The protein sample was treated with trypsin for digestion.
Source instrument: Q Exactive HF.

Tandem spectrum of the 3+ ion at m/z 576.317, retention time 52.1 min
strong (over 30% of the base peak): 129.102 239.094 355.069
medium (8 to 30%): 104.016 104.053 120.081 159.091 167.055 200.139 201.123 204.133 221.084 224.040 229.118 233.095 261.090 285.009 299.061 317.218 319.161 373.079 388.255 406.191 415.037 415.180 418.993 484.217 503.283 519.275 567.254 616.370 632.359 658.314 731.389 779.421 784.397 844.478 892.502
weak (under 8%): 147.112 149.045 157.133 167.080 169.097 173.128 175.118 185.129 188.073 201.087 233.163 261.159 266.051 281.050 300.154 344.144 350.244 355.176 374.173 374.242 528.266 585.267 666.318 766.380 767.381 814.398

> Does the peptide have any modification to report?
No modifications to list.

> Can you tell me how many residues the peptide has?
The peptide is 16 residues long.

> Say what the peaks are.
y1 = 147.112; y2 = 204.133; y3 = 317.218; y4 = 388.255; y5 = 503.283; y6 = 616.370; y7 = 731.389; y8 = 844.478; b2 = 200.139; b7 = 784.397; y1-H2O = 129.102; b6-NH3 = 666.318; b7-H2O = 766.380; b7-NH3 = 767.381; IDA internal = 300.154; DID internal = 344.144; PAW internal = 355.176; DIDA internal = 415.180; PAWE internal = 484.217; PAWET internal = 585.267; immonium W = 159.091

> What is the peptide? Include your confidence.
* AKPAWETVLDIDALGK - very high, 99%

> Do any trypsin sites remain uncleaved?
No.